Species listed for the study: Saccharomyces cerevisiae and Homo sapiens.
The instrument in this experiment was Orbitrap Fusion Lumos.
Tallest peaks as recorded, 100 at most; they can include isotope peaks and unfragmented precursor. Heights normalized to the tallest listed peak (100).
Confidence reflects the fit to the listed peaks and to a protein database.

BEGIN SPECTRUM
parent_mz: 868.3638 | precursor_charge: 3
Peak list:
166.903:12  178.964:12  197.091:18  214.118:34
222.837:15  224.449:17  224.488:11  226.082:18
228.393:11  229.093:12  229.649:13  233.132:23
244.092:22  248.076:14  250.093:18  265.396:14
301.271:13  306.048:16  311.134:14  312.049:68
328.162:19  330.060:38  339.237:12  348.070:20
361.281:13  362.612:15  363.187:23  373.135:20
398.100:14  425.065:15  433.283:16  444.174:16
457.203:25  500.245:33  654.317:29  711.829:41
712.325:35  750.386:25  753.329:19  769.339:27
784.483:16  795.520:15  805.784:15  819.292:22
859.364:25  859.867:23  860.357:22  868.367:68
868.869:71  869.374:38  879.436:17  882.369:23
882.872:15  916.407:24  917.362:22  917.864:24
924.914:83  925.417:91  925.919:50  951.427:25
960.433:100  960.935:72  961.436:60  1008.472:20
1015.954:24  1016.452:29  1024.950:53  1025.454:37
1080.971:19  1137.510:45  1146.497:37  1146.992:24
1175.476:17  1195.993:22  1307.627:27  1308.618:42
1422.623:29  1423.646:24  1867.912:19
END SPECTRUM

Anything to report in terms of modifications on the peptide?
Yes, the peptide has phosphorylation on S8.

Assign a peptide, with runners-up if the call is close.
VNNEEAIS[+79.9663]EDDGIEEEHIHSEK
ID confidence: very high

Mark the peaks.
363.187 is y3, 500.245 is y4, 750.386 is y6, 879.436 is y7, 1008.472 is y8, 1137.510 is y9, 1307.627 is y11, 654.317 is y11++, 711.829 is y12++, 769.339 is y13++, 917.362 is y15++, 214.118 is b2, 328.162 is b3, 457.203 is b4, 924.914 is y16-H3PO4++, 960.433 is y17-H3PO4++, 1024.950 is y18-H3PO4++, 1146.497 is y20-H3PO4++, 197.091 is b2-NH3, 311.134 is b3-NH3, 868.367 is prec+++, 226.082 is internal-NE-H2O, 229.093 is internal-NN, 244.092 is internal-NE, 373.135 is internal-NEE, 444.174 is internal-NEEA, 712.325 is y12++ M+1, 917.864 is y15++ M+1, 925.417 is y16-H3PO4++ M+1, 925.919 is y16-H3PO4++ M+2, 960.935 is y17-H3PO4++ M+1, 961.436 is y17-H3PO4++ M+2, 1025.454 is y18-H3PO4++ M+1, 1146.992 is y20-H3PO4++ M+1, 1308.618 is y11 M+1

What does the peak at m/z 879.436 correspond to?
For m/z 879.436, the assignment is y7: the last 7 residues (EHIHSEK), charge 1+.

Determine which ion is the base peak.
The m/z 960.433 peak is y17-H3PO4++, meaning the last 17 residues (AISEDDGIEEEHIHSEK), charge 2+ after loss of phosphoric acid.

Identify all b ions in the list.
b2, b3 and b4.